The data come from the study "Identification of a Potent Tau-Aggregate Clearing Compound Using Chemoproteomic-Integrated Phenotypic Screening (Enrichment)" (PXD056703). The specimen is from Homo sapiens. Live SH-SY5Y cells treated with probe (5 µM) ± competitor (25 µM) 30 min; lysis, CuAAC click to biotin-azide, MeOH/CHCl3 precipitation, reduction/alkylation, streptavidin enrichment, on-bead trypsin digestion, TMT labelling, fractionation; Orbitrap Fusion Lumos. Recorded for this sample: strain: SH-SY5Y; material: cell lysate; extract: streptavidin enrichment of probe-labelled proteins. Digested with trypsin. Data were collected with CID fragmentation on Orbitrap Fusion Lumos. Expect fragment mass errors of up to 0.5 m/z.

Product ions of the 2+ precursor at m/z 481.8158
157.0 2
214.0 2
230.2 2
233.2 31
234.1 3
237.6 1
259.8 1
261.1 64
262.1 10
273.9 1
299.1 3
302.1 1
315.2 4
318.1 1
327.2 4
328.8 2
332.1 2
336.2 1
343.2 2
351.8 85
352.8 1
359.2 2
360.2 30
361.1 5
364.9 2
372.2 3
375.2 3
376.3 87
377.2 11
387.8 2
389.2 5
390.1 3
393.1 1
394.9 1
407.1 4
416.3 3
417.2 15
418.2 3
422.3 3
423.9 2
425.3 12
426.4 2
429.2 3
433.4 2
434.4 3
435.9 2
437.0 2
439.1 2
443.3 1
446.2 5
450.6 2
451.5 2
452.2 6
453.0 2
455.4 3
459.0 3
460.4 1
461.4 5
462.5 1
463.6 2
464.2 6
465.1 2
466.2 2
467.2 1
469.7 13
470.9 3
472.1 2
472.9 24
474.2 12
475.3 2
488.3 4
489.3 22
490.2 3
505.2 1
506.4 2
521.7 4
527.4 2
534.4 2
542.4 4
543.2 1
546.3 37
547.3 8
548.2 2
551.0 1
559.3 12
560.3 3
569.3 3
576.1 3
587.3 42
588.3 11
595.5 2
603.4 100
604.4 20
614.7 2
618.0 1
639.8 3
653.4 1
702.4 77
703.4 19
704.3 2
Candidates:
  IFVGGIK[+229.1629] [40%]
  LFVGGIK[+229.1629] [40%]
  LFVGGLK[+229.1629] [20%]
Precursor neutral mass: 961.617 Da
Identified fragments (best match):
- 376.3: y1
- 489.3: y2
- 546.3: y3
- 603.4: y4
- 702.4: y5
- 351.8: y5^2
- 425.3: y6^2
- 261.1: b2
- 360.2: b3
- 417.2: b4
- 474.2: b5
- 587.3: b6
- 569.3: b6-H2O
- 233.2: a2
- 472.9: precursor-H2O^2
- 361.1: b3 iso1
- 377.2: y1 iso1
- 418.2: b4 iso1
- 475.3: b5 iso1
- 490.2: y2 iso1
- 547.3: y3 iso1
- 588.3: b6 iso1
- 604.4: y4 iso1
- 703.4: y5 iso1